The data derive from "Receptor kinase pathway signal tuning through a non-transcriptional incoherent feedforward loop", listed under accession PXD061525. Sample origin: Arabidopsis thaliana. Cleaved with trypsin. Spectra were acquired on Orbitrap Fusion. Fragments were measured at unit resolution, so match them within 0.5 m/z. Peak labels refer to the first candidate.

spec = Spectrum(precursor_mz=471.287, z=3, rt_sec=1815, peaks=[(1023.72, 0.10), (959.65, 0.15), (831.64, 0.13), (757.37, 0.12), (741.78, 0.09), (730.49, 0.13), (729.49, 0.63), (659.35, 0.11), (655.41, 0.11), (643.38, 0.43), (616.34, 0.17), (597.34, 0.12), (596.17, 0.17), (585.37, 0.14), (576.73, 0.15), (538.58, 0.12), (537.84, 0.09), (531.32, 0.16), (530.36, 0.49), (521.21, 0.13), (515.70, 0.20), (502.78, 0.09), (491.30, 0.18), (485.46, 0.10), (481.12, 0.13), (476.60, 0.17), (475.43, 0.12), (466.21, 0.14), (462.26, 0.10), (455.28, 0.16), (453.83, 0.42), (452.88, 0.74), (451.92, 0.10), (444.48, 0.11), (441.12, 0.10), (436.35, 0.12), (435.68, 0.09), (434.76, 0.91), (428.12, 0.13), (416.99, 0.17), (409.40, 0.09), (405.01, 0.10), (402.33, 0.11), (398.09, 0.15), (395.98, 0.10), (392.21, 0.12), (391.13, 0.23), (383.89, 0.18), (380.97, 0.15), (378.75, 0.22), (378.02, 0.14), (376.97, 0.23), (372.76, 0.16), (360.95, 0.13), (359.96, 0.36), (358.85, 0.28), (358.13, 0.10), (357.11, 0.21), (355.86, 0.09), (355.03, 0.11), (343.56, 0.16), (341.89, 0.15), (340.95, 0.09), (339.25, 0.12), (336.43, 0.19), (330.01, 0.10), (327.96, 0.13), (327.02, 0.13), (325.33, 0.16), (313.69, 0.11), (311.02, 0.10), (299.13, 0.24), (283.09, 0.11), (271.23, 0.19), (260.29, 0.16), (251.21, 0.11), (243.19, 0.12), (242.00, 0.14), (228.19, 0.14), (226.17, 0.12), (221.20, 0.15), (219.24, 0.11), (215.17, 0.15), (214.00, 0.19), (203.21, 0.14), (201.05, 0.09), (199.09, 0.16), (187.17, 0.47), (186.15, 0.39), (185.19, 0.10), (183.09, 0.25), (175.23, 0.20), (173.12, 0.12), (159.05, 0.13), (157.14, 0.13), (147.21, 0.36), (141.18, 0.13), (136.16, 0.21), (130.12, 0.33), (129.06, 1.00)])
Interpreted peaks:
129.06  y1-H2O
147.21  y1
260.29  y2
391.13  y3
405.01  b7++
585.37  y10++
Best hit: KNPLKNLNVMLK
Confidence: 98%
Lower-ranked matches: none
Modifications: none
Monoisotopic mass: 1410.8381 Da
Share of listed intensity explained: 11%
Cleavages seen: 5 of 11
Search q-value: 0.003